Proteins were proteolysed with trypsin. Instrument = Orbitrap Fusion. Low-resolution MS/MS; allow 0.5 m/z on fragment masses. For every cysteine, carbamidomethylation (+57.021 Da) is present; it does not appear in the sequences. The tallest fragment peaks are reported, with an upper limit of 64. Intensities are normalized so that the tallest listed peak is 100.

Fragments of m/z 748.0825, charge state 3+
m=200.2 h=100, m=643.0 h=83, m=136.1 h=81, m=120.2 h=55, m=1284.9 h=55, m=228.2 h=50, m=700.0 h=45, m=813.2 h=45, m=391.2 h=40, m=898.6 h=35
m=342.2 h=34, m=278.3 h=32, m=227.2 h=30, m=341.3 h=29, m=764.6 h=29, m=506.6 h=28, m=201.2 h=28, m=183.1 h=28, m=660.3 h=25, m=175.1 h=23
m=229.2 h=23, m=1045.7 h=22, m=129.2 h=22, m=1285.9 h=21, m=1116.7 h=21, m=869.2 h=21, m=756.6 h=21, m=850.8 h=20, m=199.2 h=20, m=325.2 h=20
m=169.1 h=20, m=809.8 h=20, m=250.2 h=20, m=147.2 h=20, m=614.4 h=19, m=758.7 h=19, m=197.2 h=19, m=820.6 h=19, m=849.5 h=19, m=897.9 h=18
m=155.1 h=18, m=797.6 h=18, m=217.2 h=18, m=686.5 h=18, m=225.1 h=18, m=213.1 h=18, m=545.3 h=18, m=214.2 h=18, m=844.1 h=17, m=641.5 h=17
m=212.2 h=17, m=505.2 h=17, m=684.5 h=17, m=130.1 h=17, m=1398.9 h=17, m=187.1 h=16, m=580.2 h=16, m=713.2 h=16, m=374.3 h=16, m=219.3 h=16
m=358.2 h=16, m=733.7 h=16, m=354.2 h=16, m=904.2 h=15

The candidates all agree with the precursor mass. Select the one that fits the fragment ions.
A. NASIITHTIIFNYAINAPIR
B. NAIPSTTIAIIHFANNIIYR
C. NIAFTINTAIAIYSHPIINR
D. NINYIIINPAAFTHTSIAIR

D - NINYIIINPAAFTHTSIAIR.

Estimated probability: 0.99
Peak assignments: Imm-F = 120.2 | Imm-Y = 136.1 | y1 = 175.1 | a2 = 200.2 | b2 = 228.2 | b3-NH3 = 325.2 | y3-H2O = 341.3 | b3 = 342.2 | b4 = 505.2 | y12(2+) = 643.0 | y6 = 660.3 | y13(2+) = 700.0 | y14(2+) = 756.6 | y7 = 797.6 | y15(2+) = 813.2 | y8 = 898.6 | y9 = 1045.7 | y10 = 1116.7 | y12 = 1284.9 | y12 M+1 = 1285.9 | y13 = 1398.9